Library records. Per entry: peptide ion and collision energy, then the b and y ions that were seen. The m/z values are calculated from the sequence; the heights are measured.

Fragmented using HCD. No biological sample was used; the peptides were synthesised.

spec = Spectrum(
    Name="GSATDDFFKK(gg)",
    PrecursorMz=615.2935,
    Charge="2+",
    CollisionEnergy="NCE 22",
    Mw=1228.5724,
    Mz=[145.061, 216.098, 261.156, 317.146, 389.251, 432.173, 507.748, 536.319, 543.267, 547.199, 586.783, 683.388, 694.268, 798.414, 841.336, 913.441, 969.431, 1085.526],
    intensity=[7, 6, 47, 36, 39, 22, 35, 42, 63, 10, 46, 39, 12, 57, 17, 100, 15, 13],
    label=["b2", "b3", "y1", "b4", "y2", "b5", "y7(2+)", "y3", "y8(2+)", "b6", "y9(2+)", "y4", "b7", "y5", "b8", "y6", "b9", "y8"]
)

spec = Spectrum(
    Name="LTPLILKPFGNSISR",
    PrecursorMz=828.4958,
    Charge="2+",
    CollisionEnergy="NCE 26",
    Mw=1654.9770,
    Mz=[175.119, 215.139, 425.276, 538.360, 616.362, 633.331, 651.444, 721.430, 771.954, 877.453, 1005.548, 1118.632, 1231.716, 1441.853],
    intensity=[3, 5, 12, 18, 4, 3, 12, 100, 8, 97, 31, 31, 10, 7],
    label=["y1", "b2", "b4", "b5", "y11(2+)", "y6", "b6", "y13(2+)", "y14(2+)", "y8", "y9", "y10", "y11", "y13"]
)

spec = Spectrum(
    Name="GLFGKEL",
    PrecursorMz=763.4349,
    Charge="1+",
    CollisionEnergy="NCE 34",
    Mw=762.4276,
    Mz=[171.113, 318.181, 375.203, 389.239, 446.261, 503.298, 593.329, 632.340, 706.413],
    intensity=[18, 35, 36, 47, 55, 21, 38, 100, 3],
    label=["b2", "b3", "b4", "y3", "y4", "b5", "y5", "b6", "y6"]
)

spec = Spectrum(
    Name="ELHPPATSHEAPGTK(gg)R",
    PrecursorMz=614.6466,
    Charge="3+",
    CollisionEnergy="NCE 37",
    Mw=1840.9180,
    Mz=[175.119, 336.693, 380.193, 477.246, 485.741, 505.262, 518.305, 548.778, 550.262, 575.326, 599.302, 634.821, 672.379, 683.347, 731.873, 743.416, 833.415, 834.410, 872.458, 1009.517, 1096.549, 1197.597, 1268.634, 1365.687],
    intensity=[15, 17, 43, 6, 3, 8, 5, 3, 4, 10, 4, 5, 100, 42, 77, 61, 8, 3, 36, 12, 9, 7, 8, 5],
    label=["y1", "y5(2+)", "b3", "b4", "b9(2+)", "y8(2+)", "y3", "y9(2+)", "b10(2+)", "y4", "y10(2+)", "y11(2+)", "y5", "y12(2+)", "y13(2+)", "y6", "b8", "b15(2+)", "y7", "y8", "y9", "y10", "y11", "y12"]
)

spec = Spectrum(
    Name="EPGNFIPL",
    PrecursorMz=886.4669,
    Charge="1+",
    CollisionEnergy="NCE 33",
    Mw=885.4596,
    Mz=[227.103, 229.155, 342.239, 398.167, 545.235, 658.320],
    intensity=[5, 65, 10, 20, 100, 75],
    label=["b2", "y2", "y3", "b4", "b5", "b6"]
)

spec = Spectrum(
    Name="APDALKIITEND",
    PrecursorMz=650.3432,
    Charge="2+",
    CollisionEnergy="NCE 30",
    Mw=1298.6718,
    Mz=[134.045, 169.097, 248.088, 284.124, 355.161, 377.130, 468.245, 478.178, 526.803, 583.824, 596.340, 614.825, 709.424, 822.508, 832.441, 923.556, 945.525, 1016.562, 1052.599, 1131.589],
    intensity=[12, 36, 100, 58, 33, 11, 34, 23, 11, 6, 19, 25, 45, 56, 25, 22, 12, 11, 25, 20],
    label=["y1", "b2", "y2", "b3", "b4", "y3", "b5", "y4", "b10(2+)", "b11(2+)", "b6", "y11(2+)", "b7", "b8", "y7", "b9", "y8", "y9", "b10", "y10"]
)

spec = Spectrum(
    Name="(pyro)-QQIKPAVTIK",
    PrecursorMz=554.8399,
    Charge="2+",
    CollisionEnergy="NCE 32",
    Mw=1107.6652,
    Mz=[147.113, 240.098, 260.197, 325.187, 353.182, 361.245, 378.753, 425.245, 435.295, 481.277, 531.350, 578.330, 628.403, 649.367, 748.435, 756.498, 849.483, 869.582, 962.567],
    intensity=[50, 16, 18, 10, 7, 15, 9, 4, 2, 3, 3, 2, 100, 6, 15, 20, 15, 6, 5],
    label=["y1", "b2", "y2", "b6(2+)", "b3", "y3", "y7(2+)", "b8(2+)", "y8(2+)", "b4", "y5", "b5", "y6", "b6", "b7", "y7", "b8", "y8", "b9"]
)

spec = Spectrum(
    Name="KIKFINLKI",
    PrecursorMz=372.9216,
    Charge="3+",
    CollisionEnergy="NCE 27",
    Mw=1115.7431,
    Mz=[132.102, 242.186, 260.197, 370.281, 372.742, 373.281, 374.242, 429.284, 438.289, 487.324, 493.331, 494.831, 517.350, 600.408, 630.434, 744.477, 747.476, 857.561, 875.571],
    intensity=[61, 78, 100, 13, 4, 26, 13, 13, 57, 91, 9, 65, 13, 22, 4, 26, 61, 17, 39],
    label=["y1", "b2", "y2", "b3", "b6(2+)", "y3", "y6(2+)", "b7(2+)", "y7(2+)", "y4", "b8(2+)", "y8(2+)", "b4", "y5", "b5", "b6", "y6", "b7", "y7"]
)

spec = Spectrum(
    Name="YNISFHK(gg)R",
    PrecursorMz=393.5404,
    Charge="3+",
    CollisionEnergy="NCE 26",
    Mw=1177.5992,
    Mz=[175.119, 277.662, 278.114, 351.196, 394.712, 417.257, 451.254, 508.275, 554.316, 701.384, 788.416],
    intensity=[21, 31, 27, 37, 81, 24, 75, 86, 44, 43, 100],
    label=["y1", "y3(2+)", "b2", "y4(2+)", "y5(2+)", "y2", "y6(2+)", "y7(2+)", "y3", "y4", "y5"]
)

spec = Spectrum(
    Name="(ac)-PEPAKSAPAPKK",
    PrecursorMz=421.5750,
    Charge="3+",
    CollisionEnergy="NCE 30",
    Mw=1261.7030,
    Mz=[147.113, 186.634, 269.113, 270.679, 275.208, 306.197, 366.166, 372.261, 413.761, 437.203, 443.298, 449.279, 497.806, 540.350, 562.327, 565.298, 611.388, 652.330, 698.420, 723.367, 826.515, 897.552],
    intensity=[19, 2, 15, 35, 9, 1, 3, 83, 15, 2, 17, 10, 100, 55, 10, 2, 10, 15, 27, 9, 10, 8],
    label=["y1", "y3(2+)", "b2", "y5(2+)", "y2", "y6(2+)", "b3", "y3", "y8(2+)", "b4", "y4", "y9(2+)", "y10(2+)", "y5", "y11(2+)", "b5", "y6", "b6", "y7", "b7", "y8", "y9"]
)

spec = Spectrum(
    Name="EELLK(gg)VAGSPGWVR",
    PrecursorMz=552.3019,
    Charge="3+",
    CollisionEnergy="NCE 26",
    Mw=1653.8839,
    Mz=[175.119, 259.092, 274.187, 307.674, 351.190, 372.177, 413.737, 415.219, 449.256, 460.267, 464.754, 485.261, 517.288, 521.282, 585.823, 614.341, 642.365, 698.907, 701.373, 727.398, 758.394, 763.428, 826.467, 829.432, 897.504, 928.500, 954.525, 1041.557],
    intensity=[4, 18, 4, 82, 11, 10, 1, 3, 2, 8, 4, 4, 20, 3, 26, 100, 19, 13, 15, 5, 94, 2, 4, 45, 1, 12, 2, 4],
    label=["y1", "b2", "y2", "y5(2+)", "y6(2+)", "b3", "b6(2+)", "y8(2+)", "b7(2+)", "y3", "y9(2+)", "b4", "y4", "b9(2+)", "y10(2+)", "y5", "y11(2+)", "y12(2+)", "y6", "b5", "y7", "y13(2+)", "b6", "y8", "b7", "y9", "b8", "b9"]
)

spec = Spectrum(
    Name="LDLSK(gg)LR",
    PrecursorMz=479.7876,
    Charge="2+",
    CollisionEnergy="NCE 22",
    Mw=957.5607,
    Mz=[175.119, 229.118, 288.203, 342.202, 365.732, 429.234, 530.341, 617.373, 671.372, 730.457, 784.456],
    intensity=[4, 24, 6, 31, 25, 2, 9, 29, 2, 100, 3],
    label=["y1", "b2", "y2", "b3", "y5(2+)", "b4", "y3", "y4", "b5", "y5", "b6"]
)